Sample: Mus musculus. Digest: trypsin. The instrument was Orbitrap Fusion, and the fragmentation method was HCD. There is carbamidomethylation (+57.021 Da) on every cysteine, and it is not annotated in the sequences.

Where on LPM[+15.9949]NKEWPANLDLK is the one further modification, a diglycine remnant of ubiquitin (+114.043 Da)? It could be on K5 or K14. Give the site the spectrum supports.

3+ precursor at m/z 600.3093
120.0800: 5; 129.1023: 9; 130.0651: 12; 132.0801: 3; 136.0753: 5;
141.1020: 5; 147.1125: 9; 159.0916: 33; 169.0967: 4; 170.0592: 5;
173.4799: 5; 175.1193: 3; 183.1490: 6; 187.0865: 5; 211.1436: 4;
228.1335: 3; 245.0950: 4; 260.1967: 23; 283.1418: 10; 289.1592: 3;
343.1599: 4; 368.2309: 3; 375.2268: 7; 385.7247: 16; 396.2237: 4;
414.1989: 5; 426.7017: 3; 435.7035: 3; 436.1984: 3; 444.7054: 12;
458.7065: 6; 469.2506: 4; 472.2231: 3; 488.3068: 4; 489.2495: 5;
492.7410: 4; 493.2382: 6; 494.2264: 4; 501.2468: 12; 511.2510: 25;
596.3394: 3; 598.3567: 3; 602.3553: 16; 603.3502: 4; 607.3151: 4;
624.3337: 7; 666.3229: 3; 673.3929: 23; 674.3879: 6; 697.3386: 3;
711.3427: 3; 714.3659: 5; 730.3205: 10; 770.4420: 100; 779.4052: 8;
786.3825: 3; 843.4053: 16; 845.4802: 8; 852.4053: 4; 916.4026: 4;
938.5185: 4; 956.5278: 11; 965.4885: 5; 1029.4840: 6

Take y2 at 260.1967, y6 at 673.3929 and y7 at 770.4420: this evidence fits K5 and not K14. LPM[+15.9949]NK[+114.0429]EWPANLDLK, with K5 as the site.

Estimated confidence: confident, 99%
Matched peaks: 129.10 [y1-H2O], 141.10 [int(PA-CO)], 147.11 [y1], 159.09 [immonium W], 169.10 [int(PA)], 183.15 [a2], 211.14 [b2], 228.13 [int(NL)], 245.10 [int(PM[+15.9949])], 260.20 [y2], 283.14 [int(PAN)], 343.16 [int(NLD)], 375.23 [y3], 385.72 [y7 2+], 396.22 [int(PANL)], 414.20 [int(ANLD)], 472.22 [b4], 488.31 [y4], 511.25 [int(PANLD)], 602.36 [y5], 624.33 [int(PANLDL)], 673.39 [y6], 697.34 [b5-NH3], 714.37 [b5], 730.32 [int(PM[+15.9949]NK[+114.0429]E)], 770.44 [y7], 779.41 [b6-CH4SO], 786.38 [y12-NH3 2+], 843.41 [b6], 916.40 [int(PM[+15.9949]NK[+114.0429]EW)], 938.52 [y8-H2O], 956.53 [y8], 965.49 [b7-CH4SO], 1029.48 [b7]